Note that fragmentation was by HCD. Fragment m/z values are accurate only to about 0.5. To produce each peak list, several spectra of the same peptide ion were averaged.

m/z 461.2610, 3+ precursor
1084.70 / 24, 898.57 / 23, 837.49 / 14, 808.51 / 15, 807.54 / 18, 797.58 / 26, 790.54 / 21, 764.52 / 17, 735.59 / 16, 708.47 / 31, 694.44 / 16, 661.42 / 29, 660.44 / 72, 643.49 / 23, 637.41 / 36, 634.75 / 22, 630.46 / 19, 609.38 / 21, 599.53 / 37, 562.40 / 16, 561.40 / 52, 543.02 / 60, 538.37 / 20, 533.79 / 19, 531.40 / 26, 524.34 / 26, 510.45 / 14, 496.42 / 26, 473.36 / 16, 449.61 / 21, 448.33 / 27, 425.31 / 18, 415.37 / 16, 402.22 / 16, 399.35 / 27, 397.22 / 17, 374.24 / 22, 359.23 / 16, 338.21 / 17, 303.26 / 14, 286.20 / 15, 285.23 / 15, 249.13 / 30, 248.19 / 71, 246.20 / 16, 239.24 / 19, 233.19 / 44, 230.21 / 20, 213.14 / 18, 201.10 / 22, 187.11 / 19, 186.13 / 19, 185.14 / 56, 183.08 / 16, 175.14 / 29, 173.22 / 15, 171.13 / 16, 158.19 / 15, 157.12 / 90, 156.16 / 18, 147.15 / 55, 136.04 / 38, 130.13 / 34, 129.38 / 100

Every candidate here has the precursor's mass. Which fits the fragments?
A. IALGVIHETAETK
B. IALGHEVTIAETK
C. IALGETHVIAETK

Final answer: C, IALGETHVIAETK. Looking at matched b and y ions, we get 8 for A, 10 for B and 14 for C.

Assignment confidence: secure
Assigned peaks: {"157.12": "a2", "660.44": "y6", "248.19": "y2", "543.02": "y10++", "185.14": "b2", "147.15": "y1", "561.40": "y5", "599.53": "y11++", "130.13": "y1-NH3", "661.42": "y6 M+1", "448.33": "y4", "399.35": "y7++", "797.58": "y7", "1084.70": "y10", "898.57": "y8", "609.38": "b12-H2O++", "230.21": "y2-H2O", "562.40": "y5 M+1", "359.23": "y3-H2O"}